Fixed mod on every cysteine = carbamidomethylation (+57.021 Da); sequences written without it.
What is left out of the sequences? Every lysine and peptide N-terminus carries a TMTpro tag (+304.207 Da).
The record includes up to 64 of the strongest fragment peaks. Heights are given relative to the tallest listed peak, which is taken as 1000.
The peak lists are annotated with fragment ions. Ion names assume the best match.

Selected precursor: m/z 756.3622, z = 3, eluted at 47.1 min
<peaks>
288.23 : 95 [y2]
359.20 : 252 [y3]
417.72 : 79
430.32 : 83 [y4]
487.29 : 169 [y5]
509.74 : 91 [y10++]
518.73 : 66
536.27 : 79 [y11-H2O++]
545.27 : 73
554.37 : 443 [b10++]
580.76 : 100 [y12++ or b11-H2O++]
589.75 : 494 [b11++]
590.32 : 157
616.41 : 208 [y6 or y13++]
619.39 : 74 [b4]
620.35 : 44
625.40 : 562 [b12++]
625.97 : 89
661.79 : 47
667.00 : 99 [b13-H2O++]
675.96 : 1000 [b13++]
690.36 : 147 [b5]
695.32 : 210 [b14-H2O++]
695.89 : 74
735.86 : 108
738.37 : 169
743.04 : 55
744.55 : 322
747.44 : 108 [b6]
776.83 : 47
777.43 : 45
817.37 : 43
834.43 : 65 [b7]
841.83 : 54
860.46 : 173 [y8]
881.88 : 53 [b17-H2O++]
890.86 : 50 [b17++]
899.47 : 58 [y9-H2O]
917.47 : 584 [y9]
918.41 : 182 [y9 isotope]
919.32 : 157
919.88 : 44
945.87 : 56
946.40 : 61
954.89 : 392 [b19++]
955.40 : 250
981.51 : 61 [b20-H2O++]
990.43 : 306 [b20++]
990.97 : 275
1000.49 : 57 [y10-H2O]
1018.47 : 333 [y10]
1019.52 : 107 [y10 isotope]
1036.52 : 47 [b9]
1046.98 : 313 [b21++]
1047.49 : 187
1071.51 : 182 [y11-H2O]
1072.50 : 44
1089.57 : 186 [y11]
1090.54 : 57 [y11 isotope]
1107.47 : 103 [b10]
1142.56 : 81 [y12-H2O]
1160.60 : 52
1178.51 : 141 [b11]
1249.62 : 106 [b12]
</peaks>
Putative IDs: {"AADGAGSSDAAATGDEEGAALR": "99%"}
Modified residues: only the fixed ones | Monoisotopic mass: 2266.0634 Da | Precursor mass error: +0.6 ppm | Explained intensity: 75% | Bond coverage: 15 of 21 | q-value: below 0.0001 | Organism: Streptomyces formicae | Neutral mass: 2266.065 Da | Order taken from the database: A1-G4, S8-D9, D15-E17

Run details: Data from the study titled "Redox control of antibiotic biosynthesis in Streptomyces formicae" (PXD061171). The sample was obtained from Streptomyces formicae. Digested with trypsin. Run on Orbitrap Eclipse, fragmented with CID. Fragments were measured at unit resolution, so match them within 0.5 m/z.